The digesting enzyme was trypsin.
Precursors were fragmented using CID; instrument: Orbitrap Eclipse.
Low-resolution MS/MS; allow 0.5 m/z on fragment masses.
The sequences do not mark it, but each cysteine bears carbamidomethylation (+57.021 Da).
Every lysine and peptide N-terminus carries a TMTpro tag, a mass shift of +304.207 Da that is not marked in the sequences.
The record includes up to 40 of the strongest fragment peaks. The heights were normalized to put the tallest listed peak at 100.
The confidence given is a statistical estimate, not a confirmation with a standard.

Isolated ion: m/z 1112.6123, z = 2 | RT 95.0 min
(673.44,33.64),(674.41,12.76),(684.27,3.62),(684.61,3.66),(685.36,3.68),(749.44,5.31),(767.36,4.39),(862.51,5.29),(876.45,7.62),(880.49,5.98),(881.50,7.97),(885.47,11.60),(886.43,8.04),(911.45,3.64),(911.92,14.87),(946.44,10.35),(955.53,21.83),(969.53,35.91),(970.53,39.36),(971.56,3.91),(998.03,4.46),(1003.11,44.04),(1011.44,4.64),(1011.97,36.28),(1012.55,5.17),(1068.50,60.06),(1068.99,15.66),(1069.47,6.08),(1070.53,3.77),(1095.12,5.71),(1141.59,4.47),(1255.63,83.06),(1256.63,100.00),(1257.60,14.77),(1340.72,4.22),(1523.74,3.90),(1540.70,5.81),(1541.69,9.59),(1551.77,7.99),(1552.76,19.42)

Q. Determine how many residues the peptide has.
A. 19 residues long.

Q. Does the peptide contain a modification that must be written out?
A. None to report.

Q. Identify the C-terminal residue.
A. Residue: alanine (A).

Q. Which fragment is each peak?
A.
mz,ion
684.27,y7
969.53,y10 +PST
1551.77,y16
673.44,b3 +RPD
885.47,b5 +PD
1255.63,b9
1540.70,b12 +PST
911.92,b15++ +PLA
1011.97,b17++ +SL
767.36,y8-H2O
1523.74,b12-NH3
946.44,b16-NH3++ or b16-H2O++
674.41,b3 M+1
886.43,b5 M+1

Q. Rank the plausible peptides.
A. RPDPDALADPSTPLASLLA
P(correct): 0.99